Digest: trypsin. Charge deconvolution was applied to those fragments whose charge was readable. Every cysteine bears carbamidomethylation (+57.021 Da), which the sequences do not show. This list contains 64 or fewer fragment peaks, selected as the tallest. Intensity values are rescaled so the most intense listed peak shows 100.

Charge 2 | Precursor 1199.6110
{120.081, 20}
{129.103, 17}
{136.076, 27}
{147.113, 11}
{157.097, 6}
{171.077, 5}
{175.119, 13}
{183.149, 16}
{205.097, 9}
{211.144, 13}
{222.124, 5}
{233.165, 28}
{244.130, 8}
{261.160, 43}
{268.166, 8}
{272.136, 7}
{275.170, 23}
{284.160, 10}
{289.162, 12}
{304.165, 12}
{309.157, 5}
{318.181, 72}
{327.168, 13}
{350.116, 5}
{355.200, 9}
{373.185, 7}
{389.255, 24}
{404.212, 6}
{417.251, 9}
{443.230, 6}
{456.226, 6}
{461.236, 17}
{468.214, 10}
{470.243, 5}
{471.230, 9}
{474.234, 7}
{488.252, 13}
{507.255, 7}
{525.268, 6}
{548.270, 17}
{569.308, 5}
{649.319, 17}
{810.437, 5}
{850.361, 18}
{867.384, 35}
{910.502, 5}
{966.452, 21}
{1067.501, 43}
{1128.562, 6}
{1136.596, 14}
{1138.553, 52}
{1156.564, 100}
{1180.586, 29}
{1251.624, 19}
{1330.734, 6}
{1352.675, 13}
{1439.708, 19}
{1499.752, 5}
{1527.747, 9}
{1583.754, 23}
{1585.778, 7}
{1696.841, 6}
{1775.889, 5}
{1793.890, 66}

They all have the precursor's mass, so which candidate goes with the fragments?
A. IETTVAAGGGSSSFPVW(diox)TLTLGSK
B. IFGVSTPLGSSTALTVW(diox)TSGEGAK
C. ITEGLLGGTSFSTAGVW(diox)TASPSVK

It is B, IFGVSTPLGSSTALTVW(diox)TSGEGAK.

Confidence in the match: 90%
Fragment matches:
ion	m/z
y1	147.113
y3	275.170
y4	404.212
y5	461.236
y6	548.270
y7	649.319
y8	867.384
y9	966.452
y10	1067.501
y11	1180.586
y12	1251.624
y13	1352.675
y14	1439.708
y16	1583.754
y17	1696.841
y18	1793.890
b2	261.160
b3	318.181
b4	417.251
y1-H2O	129.103
y5-H2O	443.230
y8-NH3	850.361
y18-H2O	1775.889
a2	233.165
a4	389.255
internal-GV	157.097
internal-PL-CO	183.149
internal-FG	205.097
internal-PL	211.144
internal-GVS	244.130
internal-PLG	268.166
internal-FGV	304.165
internal-PLGS	355.200
F immonium	120.081